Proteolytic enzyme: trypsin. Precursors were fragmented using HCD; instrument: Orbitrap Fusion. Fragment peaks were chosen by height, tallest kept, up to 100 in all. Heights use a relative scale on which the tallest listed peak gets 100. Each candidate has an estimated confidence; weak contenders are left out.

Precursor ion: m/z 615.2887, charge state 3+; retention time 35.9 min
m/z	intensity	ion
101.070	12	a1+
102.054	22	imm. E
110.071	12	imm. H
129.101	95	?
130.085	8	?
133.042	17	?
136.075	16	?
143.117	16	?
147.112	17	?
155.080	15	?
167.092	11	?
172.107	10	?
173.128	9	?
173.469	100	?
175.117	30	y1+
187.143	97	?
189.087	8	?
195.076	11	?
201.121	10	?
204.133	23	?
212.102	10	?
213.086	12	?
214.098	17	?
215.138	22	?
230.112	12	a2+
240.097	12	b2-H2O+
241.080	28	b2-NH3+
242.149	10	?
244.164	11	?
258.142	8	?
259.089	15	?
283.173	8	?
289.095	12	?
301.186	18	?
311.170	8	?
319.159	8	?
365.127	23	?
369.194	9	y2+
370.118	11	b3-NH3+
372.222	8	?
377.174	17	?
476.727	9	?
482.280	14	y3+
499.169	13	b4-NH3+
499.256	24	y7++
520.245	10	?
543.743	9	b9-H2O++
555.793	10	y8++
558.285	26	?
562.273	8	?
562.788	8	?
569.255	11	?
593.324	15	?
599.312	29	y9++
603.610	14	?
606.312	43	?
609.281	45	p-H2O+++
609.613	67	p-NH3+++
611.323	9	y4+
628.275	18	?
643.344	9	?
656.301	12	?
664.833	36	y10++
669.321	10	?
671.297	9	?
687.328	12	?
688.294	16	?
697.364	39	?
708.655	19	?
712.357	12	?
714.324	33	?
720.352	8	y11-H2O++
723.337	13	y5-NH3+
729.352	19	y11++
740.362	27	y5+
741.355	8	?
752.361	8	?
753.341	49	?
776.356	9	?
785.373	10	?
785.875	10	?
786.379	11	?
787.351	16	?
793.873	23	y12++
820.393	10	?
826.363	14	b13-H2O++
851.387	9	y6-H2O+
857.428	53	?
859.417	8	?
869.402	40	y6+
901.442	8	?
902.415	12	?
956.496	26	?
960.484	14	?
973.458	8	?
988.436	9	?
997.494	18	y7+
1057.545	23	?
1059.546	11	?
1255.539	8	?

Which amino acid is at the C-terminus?
Arginine, R.

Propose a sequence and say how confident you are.
QEEEMSLKEEELH(+57.02)R [0.90]

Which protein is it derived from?
Myosin-11-like isoform X1 (ROHU_015601, A0A498NNZ3), residues 726 to 739.

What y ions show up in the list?
y1, y2, y3, y4, y5, y6, y7, y8, y9, y10, y11 and y12.

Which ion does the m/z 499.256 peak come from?
What appears at m/z 499.256 is y7++, namely the last 7 residues (KEEELHR), charge 2+.

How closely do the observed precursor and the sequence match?
Theory gives m/z 615.2879; the error is then +1.3 ppm.